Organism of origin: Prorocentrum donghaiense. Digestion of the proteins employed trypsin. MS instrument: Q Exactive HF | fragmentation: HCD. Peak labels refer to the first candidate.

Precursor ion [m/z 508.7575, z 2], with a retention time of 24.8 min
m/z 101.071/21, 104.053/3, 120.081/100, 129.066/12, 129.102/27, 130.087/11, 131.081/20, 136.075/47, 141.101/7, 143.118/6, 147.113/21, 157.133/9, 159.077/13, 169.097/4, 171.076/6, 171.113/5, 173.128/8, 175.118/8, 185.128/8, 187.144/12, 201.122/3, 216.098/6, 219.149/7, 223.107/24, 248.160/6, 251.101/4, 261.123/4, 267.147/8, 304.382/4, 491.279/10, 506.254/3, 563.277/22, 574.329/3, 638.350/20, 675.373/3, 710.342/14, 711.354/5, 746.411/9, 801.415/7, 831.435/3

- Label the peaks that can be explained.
  120.081 immonium F; 136.075 immonium Y; 129.102 y1-H2O; 223.107 int SY-CO; 101.071 a2; 147.113 y1; 638.350 y6; 131.081 int AS-CO; 159.077 int AS; 129.066 b2; 130.087 y1-NH3; 491.279 y5; 801.415 y7; 216.098 b3; 251.101 int SY

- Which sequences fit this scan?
  GASYFTGSVK
Reliability: very high, 99%

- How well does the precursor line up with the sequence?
  A theoretical m/z of 508.7560 puts the error at +2.9 ppm.